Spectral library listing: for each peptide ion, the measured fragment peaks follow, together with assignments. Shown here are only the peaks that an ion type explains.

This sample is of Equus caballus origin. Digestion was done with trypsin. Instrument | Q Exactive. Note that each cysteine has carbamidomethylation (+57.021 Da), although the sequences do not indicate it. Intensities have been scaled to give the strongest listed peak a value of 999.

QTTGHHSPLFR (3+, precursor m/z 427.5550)
pic 158.092 / 187 = y1-NH3
pic 175.119 / 999 = y1
pic 212.103 / 136 = b2-H2O
pic 305.161 / 90 = y2-NH3
pic 322.188 / 166 = y2
pic 435.272 / 158 = y3
pic 532.325 / 564 = y4
pic 619.357 / 437 = y5
pic 756.412 / 240 = y6
Estimated probability: 99%

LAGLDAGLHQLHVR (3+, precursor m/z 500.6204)
pic 143.118 / 442 = int(GL-CO)
pic 157.134 / 999 = a2
pic 158.093 / 91 = y1-NH3
pic 159.077 / 62 = int(DA-CO)
pic 171.113 / 258 = int(GL)
pic 175.119 / 830 = y1
pic 185.129 / 531 = b2
pic 187.071 / 92 = int(DA)
pic 214.155 / 38 = a3
pic 223.156 / 36 = int(LH-CO)
pic 224.140 / 37 = b3-H2O
pic 237.134 / 53 = int(HV)
pic 242.150 / 337 = b3
pic 244.093 / 196 = int(DAG)
pic 251.151 / 84 = int(LH)
pic 266.125 / 85 = int(HQ)
pic 274.190 / 186 = y2
pic 286.140 / 279 = int(GLD)
pic 308.172 / 46 = int(GLH)
pic 357.177 / 122 = int(AGLD)
pic 379.209 / 122 = int(LHQ)
pic 394.220 / 73 = y3-NH3
pic 395.229 / 72 = y6++
pic 411.247 / 340 = y3
pic 524.331 / 360 = y4
pic 635.364 / 87 = y5-NH3
pic 652.389 / 533 = y5
pic 772.421 / 66 = y6-NH3
pic 789.448 / 689 = y6
pic 902.535 / 102 = y7
pic 959.555 / 338 = y8
pic 1030.589 / 70 = y9
pic 1145.619 / 232 = y10
pic 1315.728 / 48 = y12
Estimated probability: 99%

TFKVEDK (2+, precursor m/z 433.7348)
pic 130.087 / 354 = y1-NH3
pic 147.113 / 348 = y1
pic 221.129 / 999 = a2
pic 262.140 / 404 = y2
pic 373.171 / 253 = y3-H2O
pic 391.183 / 133 = y3
pic 472.240 / 106 = y4-H2O
pic 490.251 / 352 = y4
pic 618.348 / 211 = y5
Estimated probability: 98%

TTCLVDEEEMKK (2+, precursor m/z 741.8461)
pic 130.086 / 507 = y1-NH3
pic 133.043 / 999 = immonium C(cam)
pic 147.113 / 139 = y1
pic 175.108 / 350 = a2
pic 185.092 / 123 = b2-H2O
pic 203.103 / 202 = b2
pic 257.197 / 42 = y2-H2O
pic 275.208 / 200 = y2
pic 345.123 / 249 = b3-H2O
pic 363.133 / 136 = b3
pic 373.191 / 101 = int(CLV)
pic 374.118 / 78 = int(DEE)
pic 375.170 / 61 = int(TCL)
pic 388.135 / 59 = int(EEE)
pic 406.249 / 174 = y3
pic 448.223 / 25 = a4
pic 476.218 / 64 = b4
pic 503.163 / 144 = int(DEEE)
pic 535.293 / 93 = y4
pic 664.335 / 72 = y5
pic 793.378 / 134 = y6
pic 908.404 / 317 = y7
pic 1007.473 / 342 = y8
pic 1120.557 / 155 = y9
pic 1280.589 / 97 = y10
Estimated probability: 99%